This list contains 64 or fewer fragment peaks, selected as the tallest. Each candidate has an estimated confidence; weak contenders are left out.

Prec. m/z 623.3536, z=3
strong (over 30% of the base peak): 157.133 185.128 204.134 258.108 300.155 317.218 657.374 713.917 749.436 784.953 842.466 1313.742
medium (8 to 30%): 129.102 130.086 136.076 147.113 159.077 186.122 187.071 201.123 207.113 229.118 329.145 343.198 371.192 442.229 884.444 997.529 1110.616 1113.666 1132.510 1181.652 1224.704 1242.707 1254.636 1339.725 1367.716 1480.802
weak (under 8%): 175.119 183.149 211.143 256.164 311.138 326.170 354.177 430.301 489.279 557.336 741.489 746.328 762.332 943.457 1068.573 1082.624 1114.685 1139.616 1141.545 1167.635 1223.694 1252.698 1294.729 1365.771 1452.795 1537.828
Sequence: ALDAAIAESERPTLIIGK, near certain, 99%
Formula: C82H142N22O27; Calculated mass: 1867.0415 Da; Precursor mass error: -1.3 ppm; Matched intensity: 72%; Source protein: transketolase (tkt, D8DYQ1); Residues: 219-236
Interpreted peaks: 129.102 [y1-H2O], 130.086 [y1-NH3], 147.113 [y1], 157.133 [a2], 159.077 [internal DA-CO], 185.128 [b2], 186.122 [y2-H2O], 187.071 [internal DA], 201.123 [internal LD-CO], 204.134 [y2], 229.118 [internal LD], 256.164 [internal AAI], 258.108 [internal DAA], 300.155 [b3], 317.218 [y3], 343.198 [a4], 371.192 [b4], 430.301 [y4], 442.229 [b5], 557.336 [y10++], 657.374 [y12++], 713.917 [y13++], 741.489 [y7], 749.436 [y14++], 784.953 [y15++], 842.466 [y16++], 1113.666 [y10], 1224.704 [y11-H2O], 1242.707 [y11], 1313.742 [y12]

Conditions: The sample was sourced from Segatella baroniae B14. Sample details: strain: B14; material: cells; medium: M2-B. The enzyme used for digestion was trypsin. The mass spectrometer used was Q Exactive HF, with HCD as the fragmentation method.